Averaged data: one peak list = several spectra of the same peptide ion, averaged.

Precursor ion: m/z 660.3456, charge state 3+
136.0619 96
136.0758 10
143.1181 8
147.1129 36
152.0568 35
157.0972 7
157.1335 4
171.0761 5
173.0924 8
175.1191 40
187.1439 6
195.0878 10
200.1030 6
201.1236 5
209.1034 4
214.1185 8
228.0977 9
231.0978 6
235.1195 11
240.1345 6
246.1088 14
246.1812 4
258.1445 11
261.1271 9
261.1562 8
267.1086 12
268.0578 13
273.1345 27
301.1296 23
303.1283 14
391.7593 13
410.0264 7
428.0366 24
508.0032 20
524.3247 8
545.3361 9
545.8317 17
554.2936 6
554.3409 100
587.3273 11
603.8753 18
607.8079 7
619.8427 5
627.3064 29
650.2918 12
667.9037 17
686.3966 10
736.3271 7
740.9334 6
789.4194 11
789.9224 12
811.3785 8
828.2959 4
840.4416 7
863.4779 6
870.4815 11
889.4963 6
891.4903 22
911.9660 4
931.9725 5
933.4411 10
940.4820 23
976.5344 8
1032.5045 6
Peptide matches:
1) VGGSTY[Phospho]QVPVEVRPVRR: tentative
2) VGGS[Phospho]TYQVPVEVRPVRR: speculative
3) VGGST[Phospho]YQVPVEVRPVRR: speculative
Positional isomers that this scan does not fully resolve.
Protein match: Small ribosomal subunit protein uS7 (rpsG, P02359) | Residues: 80-96 | Organism: Escherichia coli
Matched peaks (first sequence): 136.0758 immonium Y, 157.0972 b2, 175.1191 y1, 214.1185 b3, 228.0977 int GST-H2O, 246.1088 int GST, 303.1283 int GGST, 391.7593 y6 2+, 545.3361 y9-H2O 2+, 545.8317 y9-NH3 2+, 554.3409 y9 2+, 603.8753 y10 2+, 667.9037 y11 2+, 789.4194 y12 2+, 789.9224 y12 2+ 13C, 911.9660 y15 2+, 931.9725 y16-NH3 2+, 940.4820 y16 2+

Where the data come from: The analysed material came from Escherichia coli. The method of fragmentation was HCD.